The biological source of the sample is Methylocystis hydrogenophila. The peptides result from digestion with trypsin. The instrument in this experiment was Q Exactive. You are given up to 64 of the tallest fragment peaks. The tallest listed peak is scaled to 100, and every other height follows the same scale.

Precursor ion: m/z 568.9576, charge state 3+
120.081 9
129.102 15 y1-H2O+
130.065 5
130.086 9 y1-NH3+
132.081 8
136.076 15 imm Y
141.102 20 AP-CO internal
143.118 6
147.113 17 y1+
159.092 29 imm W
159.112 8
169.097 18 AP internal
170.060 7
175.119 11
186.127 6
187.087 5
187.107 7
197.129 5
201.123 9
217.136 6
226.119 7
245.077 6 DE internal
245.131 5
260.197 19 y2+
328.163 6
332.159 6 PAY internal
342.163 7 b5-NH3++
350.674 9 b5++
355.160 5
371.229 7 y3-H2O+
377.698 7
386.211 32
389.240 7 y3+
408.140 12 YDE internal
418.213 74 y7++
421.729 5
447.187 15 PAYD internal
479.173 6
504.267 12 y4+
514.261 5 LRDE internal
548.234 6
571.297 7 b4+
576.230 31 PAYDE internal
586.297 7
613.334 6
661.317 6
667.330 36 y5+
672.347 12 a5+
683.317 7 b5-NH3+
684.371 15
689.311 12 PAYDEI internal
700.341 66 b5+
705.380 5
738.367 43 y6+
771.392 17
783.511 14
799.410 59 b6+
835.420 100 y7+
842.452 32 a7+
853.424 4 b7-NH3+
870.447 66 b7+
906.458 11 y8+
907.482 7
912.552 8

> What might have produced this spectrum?
WLRDEVAPAYDEIK
Confidence: 0.99
Other contenders: none found

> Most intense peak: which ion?
That peak, m/z 835.420, is y7+: the last 7 residues (PAYDEIK), charge 1+.

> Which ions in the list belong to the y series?
y1, y2, y3, y4, y5, y6, y7 and y8.